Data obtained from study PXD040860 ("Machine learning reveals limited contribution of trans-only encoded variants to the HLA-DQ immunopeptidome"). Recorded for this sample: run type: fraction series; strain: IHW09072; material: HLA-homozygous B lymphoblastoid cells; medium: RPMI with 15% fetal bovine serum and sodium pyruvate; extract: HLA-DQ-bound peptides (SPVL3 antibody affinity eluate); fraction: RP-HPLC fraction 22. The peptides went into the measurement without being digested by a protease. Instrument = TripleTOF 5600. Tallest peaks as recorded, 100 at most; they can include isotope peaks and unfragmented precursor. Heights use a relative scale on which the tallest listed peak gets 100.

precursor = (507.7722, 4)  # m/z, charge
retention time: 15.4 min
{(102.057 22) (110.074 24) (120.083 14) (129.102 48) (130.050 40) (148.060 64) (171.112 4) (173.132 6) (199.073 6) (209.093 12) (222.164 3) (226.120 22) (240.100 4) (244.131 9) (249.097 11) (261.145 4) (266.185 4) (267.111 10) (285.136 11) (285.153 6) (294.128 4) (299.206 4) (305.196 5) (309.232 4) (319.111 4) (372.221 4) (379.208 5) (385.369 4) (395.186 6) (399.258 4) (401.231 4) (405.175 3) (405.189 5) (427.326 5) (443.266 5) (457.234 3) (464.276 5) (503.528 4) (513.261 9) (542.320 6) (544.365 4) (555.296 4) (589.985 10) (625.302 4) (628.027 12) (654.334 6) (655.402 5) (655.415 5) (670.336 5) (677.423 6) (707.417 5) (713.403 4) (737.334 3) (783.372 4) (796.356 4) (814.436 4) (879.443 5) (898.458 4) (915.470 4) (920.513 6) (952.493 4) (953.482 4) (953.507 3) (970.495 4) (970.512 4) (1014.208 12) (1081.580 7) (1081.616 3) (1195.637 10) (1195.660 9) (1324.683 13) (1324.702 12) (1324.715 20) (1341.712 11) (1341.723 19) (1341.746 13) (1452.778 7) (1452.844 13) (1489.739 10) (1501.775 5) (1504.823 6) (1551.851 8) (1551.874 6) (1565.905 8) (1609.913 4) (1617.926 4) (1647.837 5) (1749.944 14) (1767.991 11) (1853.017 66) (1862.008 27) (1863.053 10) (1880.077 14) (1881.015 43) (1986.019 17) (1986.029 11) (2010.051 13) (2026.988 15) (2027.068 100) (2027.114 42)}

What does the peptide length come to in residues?
Residues: 17.

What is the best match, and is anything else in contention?
DKKAVIQHFQEKVESLE (99%)

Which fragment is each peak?
immonium H at 110.074; immonium F at 120.083; y1-18 at 130.050; y1 at 148.060; b2-18 at 226.120; b2 at 244.131; y2 at 261.145; int KAV at 299.206; b3 at 372.221; int IQH at 379.208; int FQE at 405.175; b4 at 443.266; precursor-17(4+) at 503.528; b5 at 542.320; b15(3+) at 589.985; b11-17(2+) at 654.334; b6 at 655.415; b8 at 920.513; b10 at 1195.660; b11 at 1324.702; b12 at 1452.778; b13 at 1551.874; b15-18 at 1749.944; b16 at 1881.015

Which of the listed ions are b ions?
b2, b3, b4, b5, b6, b8, b10, b11, b12, b13, b15 and b16.

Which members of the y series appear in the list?
y1 and y2.

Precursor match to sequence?
Calculated m/z: 507.7745; error: -4.5 ppm.